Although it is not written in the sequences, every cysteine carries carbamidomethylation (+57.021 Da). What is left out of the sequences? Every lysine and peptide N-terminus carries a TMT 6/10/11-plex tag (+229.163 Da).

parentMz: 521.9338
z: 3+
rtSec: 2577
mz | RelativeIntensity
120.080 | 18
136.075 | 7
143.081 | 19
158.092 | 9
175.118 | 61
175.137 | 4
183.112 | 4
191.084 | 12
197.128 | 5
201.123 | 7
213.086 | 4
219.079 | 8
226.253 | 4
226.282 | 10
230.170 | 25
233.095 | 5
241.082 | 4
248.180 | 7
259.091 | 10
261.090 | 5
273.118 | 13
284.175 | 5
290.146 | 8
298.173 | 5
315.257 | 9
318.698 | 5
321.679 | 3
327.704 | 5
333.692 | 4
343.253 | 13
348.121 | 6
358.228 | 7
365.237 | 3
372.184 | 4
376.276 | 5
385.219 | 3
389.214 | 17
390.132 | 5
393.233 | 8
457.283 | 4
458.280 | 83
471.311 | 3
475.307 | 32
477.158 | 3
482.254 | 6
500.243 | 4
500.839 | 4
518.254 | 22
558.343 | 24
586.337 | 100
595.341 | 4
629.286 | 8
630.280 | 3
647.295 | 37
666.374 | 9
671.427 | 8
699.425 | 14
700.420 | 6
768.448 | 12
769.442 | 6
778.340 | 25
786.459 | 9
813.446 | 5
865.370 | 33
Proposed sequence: IDQISMEEVDR
Certainty: 99%
Chemical formula: C62[13C]4H111N16[15N]O24S
Calculated monoisotopic mass: 1562.7813 Da
Backbone bonds with an ion: 10 of 10
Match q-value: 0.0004
Protein match: Developmentally-regulated GTP-binding protein 2 (DRG2, P55039)
Position in protein: 248-258
Stretches of unproven order: none
Labelled peaks:
ion	m/z
y(1)	175.118
y(2)	290.146
y(3)	389.214
y(4)	518.254
y(5)	647.295
y(6)	778.340
y(7)	865.370
b(1)	343.253
b(2)	458.280
b(3)	586.337
b(4)	699.425
b(5)	786.459
y(1)-NH3	158.092
y(2)-NH3	273.118
y(3)-NH3	372.184
y(4)-H2O	500.243
y(5)-H2O	629.286
b(5)-H2O	768.448
a(1)	315.257
a(3)	558.343
a(4)	671.427
int(IS-H2O)	183.112
int(SM-CO)	191.084
int(IS)	201.123
int(SM)	219.079
int(ME-CO)	233.095
int(EE-H2O)	241.082
int(EE)	259.091
int(ME)	261.090
int(SME)	348.121
int(MEE)	390.132
tag ion	230.170

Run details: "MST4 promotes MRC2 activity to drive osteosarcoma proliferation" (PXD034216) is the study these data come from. The biological material was derived from Homo sapiens. Sample details: strain: SaOS-2; material: osteosarcoma cells; tmt mix: MST4 overexpression and empty vector control, three replicates each. Digest: trypsin. Acquisition: HCD on Orbitrap Fusion.